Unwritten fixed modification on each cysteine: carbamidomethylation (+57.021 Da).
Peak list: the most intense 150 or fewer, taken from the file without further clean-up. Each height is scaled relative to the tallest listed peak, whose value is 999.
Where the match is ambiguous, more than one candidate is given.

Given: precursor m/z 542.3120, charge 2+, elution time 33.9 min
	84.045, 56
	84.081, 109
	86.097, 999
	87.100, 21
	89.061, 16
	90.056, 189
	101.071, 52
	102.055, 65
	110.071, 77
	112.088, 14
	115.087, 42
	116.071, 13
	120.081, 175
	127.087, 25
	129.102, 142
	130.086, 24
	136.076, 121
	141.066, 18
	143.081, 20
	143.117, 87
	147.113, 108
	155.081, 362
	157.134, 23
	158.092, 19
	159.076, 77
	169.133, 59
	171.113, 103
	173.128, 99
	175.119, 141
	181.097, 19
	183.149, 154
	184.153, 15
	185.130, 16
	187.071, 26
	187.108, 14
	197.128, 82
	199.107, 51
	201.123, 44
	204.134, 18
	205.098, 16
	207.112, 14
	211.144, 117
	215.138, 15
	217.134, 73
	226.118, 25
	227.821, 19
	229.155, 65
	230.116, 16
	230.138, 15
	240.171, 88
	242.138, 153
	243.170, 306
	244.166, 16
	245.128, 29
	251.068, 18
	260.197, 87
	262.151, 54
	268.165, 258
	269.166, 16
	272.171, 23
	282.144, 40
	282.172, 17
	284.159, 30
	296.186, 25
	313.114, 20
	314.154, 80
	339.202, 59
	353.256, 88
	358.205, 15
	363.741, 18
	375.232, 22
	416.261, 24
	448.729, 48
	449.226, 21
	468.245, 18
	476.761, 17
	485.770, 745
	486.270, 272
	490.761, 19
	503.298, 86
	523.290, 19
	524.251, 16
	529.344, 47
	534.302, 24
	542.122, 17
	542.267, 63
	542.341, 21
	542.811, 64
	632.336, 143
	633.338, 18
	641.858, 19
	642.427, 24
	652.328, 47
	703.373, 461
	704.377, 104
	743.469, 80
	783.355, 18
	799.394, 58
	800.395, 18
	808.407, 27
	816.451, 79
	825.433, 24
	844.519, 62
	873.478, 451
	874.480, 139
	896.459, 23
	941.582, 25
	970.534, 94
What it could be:
* LPGIAEQLSR [secure, 99%]
Modifications: none; Error: +1.0 ppm; Intensity explained: 62%; Backbone bonds with an ion: 9 of 9; Organism: Myxococcus xanthus; Residues whose order the peaks leave open: none
Matched peaks:
ion	m/z
imm. E-H2O	84.045
imm. L/I	86.097
imm. L/I iso1	87.100
imm. Q	101.071
imm. E	102.055
imm. R-NH3	112.088
internal-PG-CO	127.087
internal-GI-CO	143.117
internal-PG	155.081
internal-IA-CO	157.134
y1-NH3	158.092
internal-GI	171.113
internal-LS-CO	173.128
y1	175.119
a2	183.149
a2 iso1	184.153
internal-IA	185.130
internal-LS	201.123
b2	211.144
a3	240.171
y2-NH3	245.128
y2	262.151
b3	268.165
b3 iso1	269.166
internal-PGIA	339.202
y3-NH3	358.205
y3	375.232
internal-PGIAE	468.245
y9-H2O²⁺	476.761
y9²⁺	485.770
y9²⁺ iso1	486.270
y4	503.298
y5	632.336
y5 iso1	633.338
y6	703.373
y6 iso1	704.377
y7	816.451
y8	873.478
y8 iso1	874.480
y9	970.534

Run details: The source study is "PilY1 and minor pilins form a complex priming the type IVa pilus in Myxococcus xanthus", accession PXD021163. The sample was taken from Myxococcus xanthus DK 1622. The protease here was trypsin. Instrument: Q Exactive.